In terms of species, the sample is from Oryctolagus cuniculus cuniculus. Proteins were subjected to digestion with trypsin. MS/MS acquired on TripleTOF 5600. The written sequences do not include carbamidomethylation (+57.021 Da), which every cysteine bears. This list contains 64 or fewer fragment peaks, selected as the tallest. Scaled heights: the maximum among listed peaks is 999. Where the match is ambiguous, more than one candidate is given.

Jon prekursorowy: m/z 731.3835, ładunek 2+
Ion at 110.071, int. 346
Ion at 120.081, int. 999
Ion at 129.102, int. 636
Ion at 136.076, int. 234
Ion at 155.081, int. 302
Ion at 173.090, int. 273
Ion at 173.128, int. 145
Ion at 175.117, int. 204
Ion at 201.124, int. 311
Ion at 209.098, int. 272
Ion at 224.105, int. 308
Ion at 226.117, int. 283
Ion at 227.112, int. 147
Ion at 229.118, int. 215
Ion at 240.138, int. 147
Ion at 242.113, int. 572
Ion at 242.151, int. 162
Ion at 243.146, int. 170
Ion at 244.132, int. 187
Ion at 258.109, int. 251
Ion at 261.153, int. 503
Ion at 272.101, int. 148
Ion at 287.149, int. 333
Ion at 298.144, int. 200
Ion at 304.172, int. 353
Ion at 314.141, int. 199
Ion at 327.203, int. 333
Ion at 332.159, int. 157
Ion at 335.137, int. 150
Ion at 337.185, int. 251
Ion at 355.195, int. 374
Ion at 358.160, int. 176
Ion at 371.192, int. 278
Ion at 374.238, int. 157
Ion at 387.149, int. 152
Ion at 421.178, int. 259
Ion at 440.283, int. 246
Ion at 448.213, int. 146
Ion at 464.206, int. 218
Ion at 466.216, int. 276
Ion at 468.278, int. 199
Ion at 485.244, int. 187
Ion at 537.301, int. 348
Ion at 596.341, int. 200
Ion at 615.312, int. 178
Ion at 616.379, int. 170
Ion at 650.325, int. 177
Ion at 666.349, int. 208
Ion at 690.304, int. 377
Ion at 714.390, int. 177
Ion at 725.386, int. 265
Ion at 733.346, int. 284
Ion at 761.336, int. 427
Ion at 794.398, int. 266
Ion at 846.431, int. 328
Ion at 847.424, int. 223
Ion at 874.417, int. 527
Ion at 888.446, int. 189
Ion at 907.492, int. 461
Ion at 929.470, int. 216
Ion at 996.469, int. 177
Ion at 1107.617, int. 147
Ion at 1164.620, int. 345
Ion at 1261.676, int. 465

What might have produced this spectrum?
AEPGSLLQEYINK
Chance of being right: 99%

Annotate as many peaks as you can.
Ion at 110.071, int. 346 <unknown>
Ion at 120.081, int. 999 <unknown>
Ion at 129.102, int. 636 <y1-H2O>
Ion at 136.076, int. 234 <immonium Y>
Ion at 155.081, int. 302 <unknown>
Ion at 173.090, int. 273 <a2>
Ion at 173.128, int. 145 <unknown>
Ion at 175.117, int. 204 <unknown>
Ion at 201.124, int. 311 <unknown>
Ion at 209.098, int. 272 <unknown>
Ion at 224.105, int. 308 <unknown>
Ion at 226.117, int. 283 <unknown>
Ion at 227.112, int. 147 <unknown>
Ion at 229.118, int. 215 <unknown>
Ion at 240.138, int. 147 <unknown>
Ion at 242.113, int. 572 <PGS internal>
Ion at 242.151, int. 162 <unknown>
Ion at 243.146, int. 170 <y2-H2O>
Ion at 244.132, int. 187 <y2-NH3>
Ion at 258.109, int. 251 <unknown>
Ion at 261.153, int. 503 <y2>
Ion at 272.101, int. 148 <unknown>
Ion at 287.149, int. 333 <unknown>
Ion at 298.144, int. 200 <b3>
Ion at 304.172, int. 353 <unknown>
Ion at 314.141, int. 199 <unknown>
Ion at 327.203, int. 333 <unknown>
Ion at 332.159, int. 157 <unknown>
Ion at 335.137, int. 150 <unknown>
Ion at 337.185, int. 251 <unknown>
Ion at 355.195, int. 374 <PGSL internal>
Ion at 358.160, int. 176 <unknown>
Ion at 371.192, int. 278 <LQE internal>
Ion at 374.238, int. 157 <y3>
Ion at 387.149, int. 152 <unknown>
Ion at 421.178, int. 259 <unknown>
Ion at 440.283, int. 246 <unknown>
Ion at 448.213, int. 146 <unknown>
Ion at 464.206, int. 218 <unknown>
Ion at 466.216, int. 276 <unknown>
Ion at 468.278, int. 199 <PGSLL internal>
Ion at 485.244, int. 187 <unknown>
Ion at 537.301, int. 348 <y4>
Ion at 596.341, int. 200 <PGSLLQ internal>
Ion at 615.312, int. 178 <unknown>
Ion at 616.379, int. 170 <unknown>
Ion at 650.325, int. 177 <unknown>
Ion at 666.349, int. 208 <y5>
Ion at 690.304, int. 377 <unknown>
Ion at 714.390, int. 177 <unknown>
Ion at 725.386, int. 265 <unknown>
Ion at 733.346, int. 284 <unknown>
Ion at 761.336, int. 427 <unknown>
Ion at 794.398, int. 266 <y6>
Ion at 846.431, int. 328 <unknown>
Ion at 847.424, int. 223 <unknown>
Ion at 874.417, int. 527 <unknown>
Ion at 888.446, int. 189 <unknown>
Ion at 907.492, int. 461 <y7>
Ion at 929.470, int. 216 <unknown>
Ion at 996.469, int. 177 <unknown>
Ion at 1107.617, int. 147 <y9>
Ion at 1164.620, int. 345 <y10>
Ion at 1261.676, int. 465 <y11>

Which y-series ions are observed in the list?
y2, y3, y4, y5, y6, y7, y9, y10 and y11.

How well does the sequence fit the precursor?
With a calculated m/z of 731.3828, the error comes to +0.9 ppm.